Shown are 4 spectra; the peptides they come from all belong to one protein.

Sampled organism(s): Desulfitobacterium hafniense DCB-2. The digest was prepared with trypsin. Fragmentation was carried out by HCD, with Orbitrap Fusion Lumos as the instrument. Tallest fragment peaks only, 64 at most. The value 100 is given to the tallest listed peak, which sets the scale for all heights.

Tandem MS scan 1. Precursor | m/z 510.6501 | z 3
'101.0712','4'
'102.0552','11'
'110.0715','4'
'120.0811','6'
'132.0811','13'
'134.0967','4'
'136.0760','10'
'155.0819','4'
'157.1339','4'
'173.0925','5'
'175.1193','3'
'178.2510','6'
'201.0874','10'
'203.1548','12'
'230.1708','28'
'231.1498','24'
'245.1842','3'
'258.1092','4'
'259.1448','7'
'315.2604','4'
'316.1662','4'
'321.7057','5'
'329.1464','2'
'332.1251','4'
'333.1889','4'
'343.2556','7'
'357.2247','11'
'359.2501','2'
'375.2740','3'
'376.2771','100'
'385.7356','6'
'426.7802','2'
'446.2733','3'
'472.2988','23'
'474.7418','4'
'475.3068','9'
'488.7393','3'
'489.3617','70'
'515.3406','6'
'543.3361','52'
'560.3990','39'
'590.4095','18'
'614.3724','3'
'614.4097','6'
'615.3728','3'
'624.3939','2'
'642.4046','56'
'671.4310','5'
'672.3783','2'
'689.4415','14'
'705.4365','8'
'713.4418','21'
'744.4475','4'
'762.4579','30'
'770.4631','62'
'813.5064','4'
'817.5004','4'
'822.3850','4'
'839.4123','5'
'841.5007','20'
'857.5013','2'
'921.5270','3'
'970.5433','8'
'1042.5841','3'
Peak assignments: 102.06 = imm(E) | 173.09 = internal EA-CO | 201.09 = internal EA | 230.17 = cleaved tag | 245.18 = y(2)(2+) | 258.11 = internal GAE | 315.26 = a(1) | 329.15 = internal AGAE | 343.26 = b(1) | 359.25 = y(1)-NH3 | 376.28 = y(1) | 472.30 = b(2) | 489.36 = y(2) | 515.34 = a(3) | 543.34 = b(3) | 560.40 = y(3) | 614.41 = a(4) | 624.39 = b(4)-H2O | 642.40 = b(4) | 671.43 = y(4)-H2O | 689.44 = y(4) | 713.44 = b(5) | 770.46 = b(6) | 813.51 = a(7) | 817.50 = y(6) | 841.50 = b(7) | 970.54 = b(8)
Interpretation: (+229.16)-IEAVAGAEALK(+229.16)
Confidence: very high

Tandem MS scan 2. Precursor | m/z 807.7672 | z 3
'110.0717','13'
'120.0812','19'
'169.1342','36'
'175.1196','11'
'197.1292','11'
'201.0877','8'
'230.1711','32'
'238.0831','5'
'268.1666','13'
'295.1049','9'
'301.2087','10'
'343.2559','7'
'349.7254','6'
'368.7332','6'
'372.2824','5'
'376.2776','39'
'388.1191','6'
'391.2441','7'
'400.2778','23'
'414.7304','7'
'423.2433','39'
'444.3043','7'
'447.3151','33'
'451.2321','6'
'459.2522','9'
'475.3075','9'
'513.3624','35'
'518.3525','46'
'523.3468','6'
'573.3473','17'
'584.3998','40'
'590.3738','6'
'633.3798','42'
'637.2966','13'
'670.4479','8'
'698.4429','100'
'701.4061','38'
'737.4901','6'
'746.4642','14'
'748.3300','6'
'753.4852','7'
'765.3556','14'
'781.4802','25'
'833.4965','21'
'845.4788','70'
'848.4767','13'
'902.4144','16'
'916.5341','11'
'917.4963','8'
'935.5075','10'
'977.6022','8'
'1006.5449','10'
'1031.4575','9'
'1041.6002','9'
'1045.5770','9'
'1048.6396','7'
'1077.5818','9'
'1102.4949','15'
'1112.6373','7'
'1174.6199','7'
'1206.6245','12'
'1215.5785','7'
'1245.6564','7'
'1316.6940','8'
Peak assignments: 169.13 = internal PV-CO | 197.13 = internal PV | 201.09 = internal AE | 230.17 = cleaved tag | 268.17 = internal PVA | 301.21 = b(1) | 372.28 = a(2) | 376.28 = y(1) | 400.28 = b(2) | 447.32 = y(2) | 513.36 = b(3) | 518.35 = y(3) | 584.40 = b(4) | 633.38 = y(4) | 670.45 = a(5) | 698.44 = b(5) | 746.46 = y(5) | 781.48 = b(6)-CH4SO | 833.50 = y(6) | 845.48 = b(6) | 916.53 = y(7)-CH4SO | 977.60 = b(8)-CH4SO | 1041.60 = b(8) | 1045.58 = y(8)-CH4SO | 1048.64 = b(9)-CH4SO | 1112.64 = b(9) | 1174.62 = y(9)-CH4SO | 1245.66 = y(10)-CH4SO | 1316.69 = y(11)-CH4SO
Interpretation: (+229.16)-AVLANM(+15.99)PVAAEEM(+15.99)SLDAAK(+229.16)
Confidence: very high

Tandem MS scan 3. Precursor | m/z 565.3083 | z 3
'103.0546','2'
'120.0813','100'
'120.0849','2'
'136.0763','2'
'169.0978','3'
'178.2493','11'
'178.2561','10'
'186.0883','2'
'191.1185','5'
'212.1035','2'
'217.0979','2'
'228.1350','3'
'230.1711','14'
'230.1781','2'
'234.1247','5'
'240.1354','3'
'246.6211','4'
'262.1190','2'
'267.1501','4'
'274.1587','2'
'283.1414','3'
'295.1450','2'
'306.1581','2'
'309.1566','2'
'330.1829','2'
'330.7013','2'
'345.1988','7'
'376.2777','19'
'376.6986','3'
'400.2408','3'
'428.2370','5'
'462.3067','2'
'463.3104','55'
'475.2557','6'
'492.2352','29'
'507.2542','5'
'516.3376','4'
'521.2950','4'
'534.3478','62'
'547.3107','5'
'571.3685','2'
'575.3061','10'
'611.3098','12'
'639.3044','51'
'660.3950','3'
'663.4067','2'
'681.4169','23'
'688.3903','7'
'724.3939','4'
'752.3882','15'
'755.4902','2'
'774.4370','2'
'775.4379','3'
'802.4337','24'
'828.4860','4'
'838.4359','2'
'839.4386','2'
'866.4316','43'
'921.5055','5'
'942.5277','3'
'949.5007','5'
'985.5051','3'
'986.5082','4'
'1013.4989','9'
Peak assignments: 120.08 = imm(F) | 228.14 = internal LN | 230.17 = cleaved tag | 234.12 = internal NF-CO | 262.12 = internal NF | 267.15 = internal FF-CO | 295.15 = internal FF | 345.20 = b(1) | 376.28 = y(1) | 428.24 = b(2)-CH4SO | 463.31 = y(2) | 492.24 = b(2) | 516.34 = y(3)-H2O | 534.35 = y(3) | 575.31 = b(3)-CH4SO | 611.31 = a(3) | 639.30 = b(3) | 663.41 = y(4)-H2O | 681.42 = y(4) | 688.39 = b(4)-CH4SO | 724.39 = a(4) | 752.39 = b(4) | 802.43 = b(5)-CH4SO | 828.49 = y(5) | 838.44 = a(5) | 866.43 = b(5) | 942.53 = y(6) | 949.50 = b(6)-CH4SO | 985.51 = a(6) | 1013.50 = b(6)
Interpretation: (+229.16)-DM(+15.99)FLNFFASK(+229.16)
Confidence: very high

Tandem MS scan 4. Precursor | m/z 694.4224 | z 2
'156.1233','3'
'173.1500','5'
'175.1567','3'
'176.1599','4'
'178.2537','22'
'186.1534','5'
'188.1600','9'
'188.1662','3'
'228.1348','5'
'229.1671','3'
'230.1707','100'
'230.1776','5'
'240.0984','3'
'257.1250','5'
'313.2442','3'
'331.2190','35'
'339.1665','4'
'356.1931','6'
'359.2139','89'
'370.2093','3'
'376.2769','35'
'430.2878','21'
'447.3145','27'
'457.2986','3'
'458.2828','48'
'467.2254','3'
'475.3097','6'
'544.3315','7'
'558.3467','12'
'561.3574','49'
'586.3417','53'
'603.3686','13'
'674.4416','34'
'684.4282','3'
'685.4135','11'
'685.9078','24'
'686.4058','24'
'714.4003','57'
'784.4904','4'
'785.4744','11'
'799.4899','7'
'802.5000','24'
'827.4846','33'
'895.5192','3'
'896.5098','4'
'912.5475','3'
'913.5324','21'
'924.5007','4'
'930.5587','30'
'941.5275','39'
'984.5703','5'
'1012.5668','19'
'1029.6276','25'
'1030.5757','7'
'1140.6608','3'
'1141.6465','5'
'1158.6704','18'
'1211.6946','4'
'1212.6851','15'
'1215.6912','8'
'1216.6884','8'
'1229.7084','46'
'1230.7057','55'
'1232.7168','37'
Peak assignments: 228.13 = internal VQ | 230.17 = cleaved tag | 257.13 = internal QQ | 331.22 = a(1) | 356.19 = internal VQQ | 359.21 = b(1) | 370.21 = internal QQL | 376.28 = y(1) | 430.29 = a(2) | 447.31 = y(2) | 458.28 = b(2) | 544.33 = y(3)-NH3 | 558.35 = a(3) | 561.36 = y(3) | 586.34 = b(3) | 674.44 = y(4) | 685.41 = p-H2O(2+) | 685.91 = p-NH3(2+) | 686.41 = a(4) | 714.40 = b(4) | 785.47 = y(5)-NH3 | 799.49 = a(5) | 802.50 = y(5) | 827.48 = b(5) | 913.53 = y(6)-NH3 | 924.50 = b(6)-NH3 | 930.56 = y(6) | 941.53 = b(6) | 984.57 = a(7) | 1012.57 = b(7) | 1029.63 = y(7)
Interpretation: (+229.16)-EVQQLNAK(+229.16)
Confidence: very high

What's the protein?
Alanine--tRNA ligase (alaS, Q24UT2).

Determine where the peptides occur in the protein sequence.
DMFLNFFASK (9-18), AVLANMPVAAEEMSLDAAK (618-636), IEAVAGAEALK (694-704), EVQQLNAK (744-751).

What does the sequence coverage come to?
48 of 875 amino acid residues (5%).